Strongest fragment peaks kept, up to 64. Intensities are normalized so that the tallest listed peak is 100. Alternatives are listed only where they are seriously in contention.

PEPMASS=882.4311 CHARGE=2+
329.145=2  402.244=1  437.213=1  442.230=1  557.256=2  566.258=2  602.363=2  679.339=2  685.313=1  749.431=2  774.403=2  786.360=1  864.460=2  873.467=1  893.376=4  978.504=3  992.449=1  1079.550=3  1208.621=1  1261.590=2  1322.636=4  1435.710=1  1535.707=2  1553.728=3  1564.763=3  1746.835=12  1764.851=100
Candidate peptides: {"AQEIDQTNDFK(+72.02)NLR": "fairly confident, 90%"}
Elemental formula: C74H118N22O28
Theoretical neutral mass: 1762.8486 Da
Mass error: -0.5 ppm
Matched intensity: 18%
Cleavages seen: 10 of 13
Protein: Isovaleryl-CoA dehydrogenase, mitochondrial (Ivd, Q9JHI5)
Location: 66-79
Taxon: Mus musculus
Residues whose order the peaks leave open: A1-Q2, N12-R14
Ions assigned:
- 1322.636: y10
- 1079.550: y8
- 978.504: y7
- 1564.763: y12
- 329.145: b3
- 602.363: y4
- 557.256: b5
- 864.460: y6
- 749.431: y5
- 442.230: b4
- 685.313: b6
- 1435.710: y11
- 402.244: y3
- 786.360: b7

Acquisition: Species sampled: Mus musculus. Kidney tissue ground in liquid nitrogen and lysed in 8 M urea with deacetylase inhibitors (NAM, TSA). Proteins reduced with DTT, alkylated with iodoacetamide and digested with trypsin. Lactyl-lysine peptides enriched, analysed by LC-MS/MS on a timsTOF Pro. Conditions of this sample: material: kidney. For digestion, trypsin was used. Spectrometer: timsTOF Pro. Fragments with a clear isotope pattern were recalculated as singly charged ions.